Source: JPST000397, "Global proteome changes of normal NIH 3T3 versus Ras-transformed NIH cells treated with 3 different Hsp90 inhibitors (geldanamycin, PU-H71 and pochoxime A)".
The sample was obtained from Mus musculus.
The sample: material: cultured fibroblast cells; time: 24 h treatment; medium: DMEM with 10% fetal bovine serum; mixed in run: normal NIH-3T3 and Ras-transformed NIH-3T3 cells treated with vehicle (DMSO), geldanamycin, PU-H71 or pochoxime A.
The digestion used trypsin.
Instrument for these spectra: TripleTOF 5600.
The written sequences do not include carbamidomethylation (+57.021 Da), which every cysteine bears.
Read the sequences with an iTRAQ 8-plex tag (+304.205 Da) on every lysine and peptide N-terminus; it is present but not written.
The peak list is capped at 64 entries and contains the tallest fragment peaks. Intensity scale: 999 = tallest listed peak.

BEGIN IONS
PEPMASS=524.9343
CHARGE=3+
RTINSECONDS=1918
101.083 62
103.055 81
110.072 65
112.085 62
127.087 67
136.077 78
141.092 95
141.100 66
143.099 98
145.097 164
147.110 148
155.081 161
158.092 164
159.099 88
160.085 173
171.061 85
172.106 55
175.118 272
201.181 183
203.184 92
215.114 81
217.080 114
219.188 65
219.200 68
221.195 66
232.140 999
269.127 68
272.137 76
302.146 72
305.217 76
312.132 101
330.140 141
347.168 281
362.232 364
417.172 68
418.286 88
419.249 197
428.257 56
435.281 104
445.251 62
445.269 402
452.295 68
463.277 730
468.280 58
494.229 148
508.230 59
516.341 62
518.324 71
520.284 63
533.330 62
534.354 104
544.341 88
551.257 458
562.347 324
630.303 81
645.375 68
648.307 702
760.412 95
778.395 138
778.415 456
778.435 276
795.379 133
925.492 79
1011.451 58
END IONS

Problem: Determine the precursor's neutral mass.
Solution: The calculation (m/z − 1.00728) × 3 returns 1571.781 Da.

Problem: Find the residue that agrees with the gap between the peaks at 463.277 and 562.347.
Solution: Gap of 99.070 observed, consistent with residue mass 99.068 for valine (V).

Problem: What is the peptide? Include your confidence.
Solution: GTVTDFPGFDGR (0.99)

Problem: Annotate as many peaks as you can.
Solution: imm. R-NH3 = 112.085, internal PG-CO = 127.087, internal PG = 155.081, y1-NH3 = 158.092, y1 = 175.118, y2-NH3 = 215.114, internal TD = 217.080, y2 = 232.140, internal FPG = 302.146, y3-NH3 = 330.140, y3 = 347.168, b1 = 362.232, internal DFPG = 417.172, a2 = 435.281, b2-H2O = 445.269, b2 = 463.277, y4 = 494.229, a3 = 534.354, b3-H2O = 544.341, y5 = 551.257, b3 = 562.347, y6-H2O = 630.303, b4-H2O = 645.375, y6 = 648.307, b5-H2O = 760.412, b5 = 778.415, y7 = 795.379, b6 = 925.492, y9 = 1011.451

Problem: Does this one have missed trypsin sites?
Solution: None present.

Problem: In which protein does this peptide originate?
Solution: Annexin A5 (Anxa5, P48036), residues 5 to 16.